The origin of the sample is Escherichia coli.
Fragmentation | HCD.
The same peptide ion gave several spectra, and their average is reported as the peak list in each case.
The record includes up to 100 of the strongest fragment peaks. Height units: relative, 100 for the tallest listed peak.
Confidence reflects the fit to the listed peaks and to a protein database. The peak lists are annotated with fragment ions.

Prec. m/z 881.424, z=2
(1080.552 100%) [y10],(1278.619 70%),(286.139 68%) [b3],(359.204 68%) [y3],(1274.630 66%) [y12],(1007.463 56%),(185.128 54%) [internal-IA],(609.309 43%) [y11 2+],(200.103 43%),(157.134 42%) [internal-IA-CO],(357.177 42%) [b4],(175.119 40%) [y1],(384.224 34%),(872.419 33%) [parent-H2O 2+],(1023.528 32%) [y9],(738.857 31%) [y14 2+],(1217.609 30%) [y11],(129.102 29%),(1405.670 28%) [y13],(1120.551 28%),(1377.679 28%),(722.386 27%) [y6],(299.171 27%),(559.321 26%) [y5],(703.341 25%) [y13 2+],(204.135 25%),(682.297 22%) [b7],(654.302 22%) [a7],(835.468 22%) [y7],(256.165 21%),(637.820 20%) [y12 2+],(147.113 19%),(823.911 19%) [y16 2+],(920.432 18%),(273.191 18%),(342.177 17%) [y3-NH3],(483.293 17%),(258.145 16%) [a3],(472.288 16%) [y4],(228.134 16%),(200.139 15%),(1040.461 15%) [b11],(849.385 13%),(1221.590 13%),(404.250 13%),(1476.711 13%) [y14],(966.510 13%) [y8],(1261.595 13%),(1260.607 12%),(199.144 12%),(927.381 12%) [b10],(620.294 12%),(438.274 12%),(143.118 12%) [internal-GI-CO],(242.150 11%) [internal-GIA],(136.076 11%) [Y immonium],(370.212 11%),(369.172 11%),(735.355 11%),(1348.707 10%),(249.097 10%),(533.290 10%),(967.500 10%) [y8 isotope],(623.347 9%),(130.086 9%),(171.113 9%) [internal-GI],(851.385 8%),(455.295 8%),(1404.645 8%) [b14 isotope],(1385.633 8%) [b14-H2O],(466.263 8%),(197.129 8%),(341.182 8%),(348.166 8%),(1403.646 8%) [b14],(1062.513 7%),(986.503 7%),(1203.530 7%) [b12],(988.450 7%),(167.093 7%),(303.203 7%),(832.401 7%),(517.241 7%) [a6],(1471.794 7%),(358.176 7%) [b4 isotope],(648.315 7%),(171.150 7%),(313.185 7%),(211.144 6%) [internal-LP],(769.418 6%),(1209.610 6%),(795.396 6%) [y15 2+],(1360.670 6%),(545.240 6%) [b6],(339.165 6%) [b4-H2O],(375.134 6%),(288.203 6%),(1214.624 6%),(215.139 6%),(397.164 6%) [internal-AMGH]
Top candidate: DGIAMGHGGMLYSLPSR, probability 99%
Mods: none; Theoretical neutral mass: 1760.8338 Da; Matched intensity: 58%; Bond coverage: 15 of 16; Protein: Dihydroxy-acid dehydratase (ilvD, P05791); Residues the ladder does not order: P15-S16